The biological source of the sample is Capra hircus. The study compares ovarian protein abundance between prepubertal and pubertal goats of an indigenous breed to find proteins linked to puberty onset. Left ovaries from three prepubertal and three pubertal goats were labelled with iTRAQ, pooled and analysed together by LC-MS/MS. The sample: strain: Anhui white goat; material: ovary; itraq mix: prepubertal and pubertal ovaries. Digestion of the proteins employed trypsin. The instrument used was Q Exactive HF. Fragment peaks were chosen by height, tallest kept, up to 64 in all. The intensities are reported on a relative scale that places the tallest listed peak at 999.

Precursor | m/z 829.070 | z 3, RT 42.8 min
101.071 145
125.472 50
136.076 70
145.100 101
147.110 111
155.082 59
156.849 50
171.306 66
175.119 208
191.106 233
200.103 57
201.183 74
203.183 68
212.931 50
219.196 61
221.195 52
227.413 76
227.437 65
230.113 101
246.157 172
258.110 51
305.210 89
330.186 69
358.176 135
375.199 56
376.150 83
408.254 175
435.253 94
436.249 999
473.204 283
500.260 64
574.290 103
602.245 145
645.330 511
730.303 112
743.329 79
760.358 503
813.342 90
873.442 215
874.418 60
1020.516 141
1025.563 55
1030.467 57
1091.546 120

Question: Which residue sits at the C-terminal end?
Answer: Arginine [R].

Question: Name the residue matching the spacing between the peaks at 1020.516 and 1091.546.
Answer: The separation is 71.030, consistent with alanine (A) at residue mass 71.037.

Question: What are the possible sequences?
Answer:
#1 (itraq8)-MPPYDEQTQAFIN(deam)AAQEAR | 99%

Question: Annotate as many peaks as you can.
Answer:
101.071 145 imm(Q)
125.472 50 unknown
136.076 70 imm(Y)
145.100 101 unknown
147.110 111 unknown
155.082 59 unknown
156.849 50 unknown
171.306 66 unknown
175.119 208 y1
191.106 233 unknown
200.103 57 internal QA
201.183 74 unknown
203.183 68 unknown
212.931 50 unknown
219.196 61 unknown
221.195 52 unknown
227.413 76 unknown
227.437 65 unknown
230.113 101 internal QT
246.157 172 y2
258.110 51 internal EQ
305.210 89 tag ion
330.186 69 unknown
358.176 135 y3-NH3
375.199 56 y3
376.150 83 internal PYD
408.254 175 a1
435.253 94 unknown
436.249 999 b1
473.204 283 internal PPYD
500.260 64 unknown
574.290 103 y5
602.245 145 internal PPYDE
645.330 511 y6
730.303 112 internal PPYDEQ
743.329 79 y7-NH3
760.358 503 y7
813.342 90 unknown
873.442 215 y8
874.418 60 unknown
1020.516 141 y9
1025.563 55 unknown
1030.467 57 unknown
1091.546 120 y10

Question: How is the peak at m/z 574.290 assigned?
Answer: m/z 574.290 is labelled y5, which refers to the last 5 residues (AQEAR), charge 1+.

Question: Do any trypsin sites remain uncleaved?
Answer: None present.